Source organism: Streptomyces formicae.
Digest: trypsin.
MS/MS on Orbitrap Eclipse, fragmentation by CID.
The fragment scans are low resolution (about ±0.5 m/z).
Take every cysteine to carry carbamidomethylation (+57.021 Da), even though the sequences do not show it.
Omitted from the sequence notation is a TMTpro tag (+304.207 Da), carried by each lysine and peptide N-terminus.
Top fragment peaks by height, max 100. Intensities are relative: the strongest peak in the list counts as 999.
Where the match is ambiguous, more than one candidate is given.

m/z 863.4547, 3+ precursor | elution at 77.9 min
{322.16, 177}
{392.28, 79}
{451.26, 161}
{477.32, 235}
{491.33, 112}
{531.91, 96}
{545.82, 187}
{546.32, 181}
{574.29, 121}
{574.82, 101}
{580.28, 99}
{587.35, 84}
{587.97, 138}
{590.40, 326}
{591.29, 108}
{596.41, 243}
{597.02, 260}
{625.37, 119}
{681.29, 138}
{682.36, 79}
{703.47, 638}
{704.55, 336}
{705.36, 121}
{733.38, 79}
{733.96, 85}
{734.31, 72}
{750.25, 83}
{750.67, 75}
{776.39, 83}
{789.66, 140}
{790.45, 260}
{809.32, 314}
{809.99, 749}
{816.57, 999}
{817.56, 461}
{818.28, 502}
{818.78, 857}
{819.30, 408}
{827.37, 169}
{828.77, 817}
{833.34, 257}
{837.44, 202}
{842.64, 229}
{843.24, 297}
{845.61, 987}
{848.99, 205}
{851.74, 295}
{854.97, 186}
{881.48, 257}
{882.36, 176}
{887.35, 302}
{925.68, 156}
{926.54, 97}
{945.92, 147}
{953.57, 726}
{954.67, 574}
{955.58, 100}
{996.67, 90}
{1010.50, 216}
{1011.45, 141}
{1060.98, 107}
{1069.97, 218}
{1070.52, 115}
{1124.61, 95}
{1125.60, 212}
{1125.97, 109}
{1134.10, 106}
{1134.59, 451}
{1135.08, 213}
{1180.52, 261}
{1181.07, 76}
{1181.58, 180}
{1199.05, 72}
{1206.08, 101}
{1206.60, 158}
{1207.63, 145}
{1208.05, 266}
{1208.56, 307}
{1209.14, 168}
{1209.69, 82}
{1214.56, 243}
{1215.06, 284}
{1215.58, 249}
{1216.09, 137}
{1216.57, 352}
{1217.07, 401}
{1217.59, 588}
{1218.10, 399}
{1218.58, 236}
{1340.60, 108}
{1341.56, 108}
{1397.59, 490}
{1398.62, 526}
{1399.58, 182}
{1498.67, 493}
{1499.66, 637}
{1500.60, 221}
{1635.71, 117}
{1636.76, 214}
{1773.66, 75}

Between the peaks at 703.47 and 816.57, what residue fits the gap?
Difference 113.10, in line with leucine or isoleucine (L/I) (residue mass 113.08).

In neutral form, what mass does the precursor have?
2587.342 Da, found by subtracting 1.00728 from the m/z and multiplying the difference by 3.

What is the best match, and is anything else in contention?
SVVLIHHTGCGLESLTEEFR (prob. 0.99)

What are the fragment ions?
322.16 -> y2; 392.28 -> b1; 451.26 -> y3; 477.32 -> b6^2; 491.33 -> b2; 580.28 -> y4; 590.40 -> b3; 591.29 -> b3 13C; 596.41 -> b8^2; 681.29 -> y5; 682.36 -> y5 13C; 703.47 -> b4; 704.55 -> b4 13C; 776.39 -> y6-H2O; 816.57 -> b5; 817.56 -> b5 13C; 818.78 -> y14^2; 845.61 -> b13-H2O^2; 881.48 -> y7; 882.36 -> y7 13C; 887.35 -> y15^2; 953.57 -> b6; 1010.50 -> y8; 1011.45 -> y8 13C; 1134.10 -> b18^2; 1180.52 -> y10; 1340.60 -> y11; 1341.56 -> y11 13C; 1397.59 -> y12; 1398.62 -> y12 13C; 1498.67 -> y13; 1635.71 -> y14

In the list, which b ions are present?
b1, b2, b3, b4, b5, b6, b8 and b18.

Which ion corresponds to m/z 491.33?
Peak m/z 491.33 -> b2: the first 2 residues (SV), charge 1+.

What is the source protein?
carbonic anhydrase (KY5_2073, A0A291Q5S9), residues 104 to 123.

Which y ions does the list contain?
y2, y3, y4, y5, y7, y8, y10, y11, y12, y13, y14 and y15.